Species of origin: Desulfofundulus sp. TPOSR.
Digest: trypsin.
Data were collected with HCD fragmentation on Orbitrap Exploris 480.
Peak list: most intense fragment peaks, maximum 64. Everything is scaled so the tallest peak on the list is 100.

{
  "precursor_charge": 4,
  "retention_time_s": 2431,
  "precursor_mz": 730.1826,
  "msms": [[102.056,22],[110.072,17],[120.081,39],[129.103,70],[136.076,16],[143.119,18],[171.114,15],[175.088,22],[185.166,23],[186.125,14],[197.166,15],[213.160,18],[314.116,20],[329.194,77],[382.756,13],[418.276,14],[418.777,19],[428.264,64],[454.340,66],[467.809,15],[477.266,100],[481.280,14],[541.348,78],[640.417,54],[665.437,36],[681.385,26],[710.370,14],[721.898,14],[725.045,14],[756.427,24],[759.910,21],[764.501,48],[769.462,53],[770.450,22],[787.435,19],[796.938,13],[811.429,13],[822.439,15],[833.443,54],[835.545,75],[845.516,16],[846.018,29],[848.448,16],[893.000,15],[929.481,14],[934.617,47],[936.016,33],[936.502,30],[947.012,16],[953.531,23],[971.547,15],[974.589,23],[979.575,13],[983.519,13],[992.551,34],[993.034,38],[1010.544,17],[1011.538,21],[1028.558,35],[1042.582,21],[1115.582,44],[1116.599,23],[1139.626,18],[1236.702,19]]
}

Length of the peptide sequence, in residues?
Peptide length = 28 residues.

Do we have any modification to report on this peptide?
Yes, the following: oxidation on W21.

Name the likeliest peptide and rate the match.
KVIIPGGVAVLSGKLQELSGW[Oxidation]EVLVGPR, probability 0.90

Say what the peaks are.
{"imm(E)": 102.056, "int. VA-CO": 143.119, "int. VA": 171.114, "int. VI-CO": 185.166, "int. GK": 186.125, "int. VI": 213.160, "y3+": 329.194, "b8++": 382.756, "b9++": 418.276, "y4+": 428.264, "b4+": 454.340, "b10++": 467.809, "y8-H2O++": 477.266, "int. PGGVAV": 481.280, "y5+": 541.348, "y6+": 640.417, "b7+": 665.437, "b8+": 764.501, "y7+": 769.462, "b9+": 835.545, "b17++": 845.516, "b17++ isotope": 846.018, "b10+": 934.617, "y17++": 936.016, "y8-H2O+": 953.531, "y8+": 971.547, "y18++": 992.551, "y9-H2O+": 1010.544, "y9-NH3+": 1011.538, "y9+": 1028.558, "y10+": 1115.582}

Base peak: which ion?
mz=477.266; ion=y8-H2O++; description=the last 8 residues (WEVLVGPR), charge 2+ after loss of water